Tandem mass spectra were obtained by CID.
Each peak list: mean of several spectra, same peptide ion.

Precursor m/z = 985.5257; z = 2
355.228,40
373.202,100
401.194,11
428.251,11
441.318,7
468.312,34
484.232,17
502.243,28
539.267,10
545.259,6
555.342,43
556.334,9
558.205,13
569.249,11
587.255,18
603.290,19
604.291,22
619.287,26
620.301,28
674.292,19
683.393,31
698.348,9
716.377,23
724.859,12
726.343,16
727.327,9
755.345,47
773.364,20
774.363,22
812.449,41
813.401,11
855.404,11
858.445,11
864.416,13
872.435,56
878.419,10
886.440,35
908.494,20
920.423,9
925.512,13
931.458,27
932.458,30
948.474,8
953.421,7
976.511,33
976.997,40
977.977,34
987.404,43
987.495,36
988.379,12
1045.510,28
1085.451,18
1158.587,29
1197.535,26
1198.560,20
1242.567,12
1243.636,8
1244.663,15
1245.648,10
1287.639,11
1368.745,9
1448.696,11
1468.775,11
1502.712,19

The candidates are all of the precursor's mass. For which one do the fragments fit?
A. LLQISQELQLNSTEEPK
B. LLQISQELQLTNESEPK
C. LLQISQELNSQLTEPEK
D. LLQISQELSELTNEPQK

Pick C, LLQISQELNSQLTEPEK.

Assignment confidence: near certain
What each peak is:
355.228  b3
373.202  y3
468.312  b4
484.232  y4-H2O
502.243  y4
555.342  b5
603.290  y5
683.393  b6
698.348  y6-H2O
716.377  y6
812.449  b7
872.435  y15 2+
908.494  b8-NH3
925.512  b8
931.458  y8
932.458  y8 13C
976.511  prec-H2O 2+
976.997  prec-NH3 2+
1045.510  y9
1158.587  y10
1287.639  y11
1468.775  b13
1502.712  y13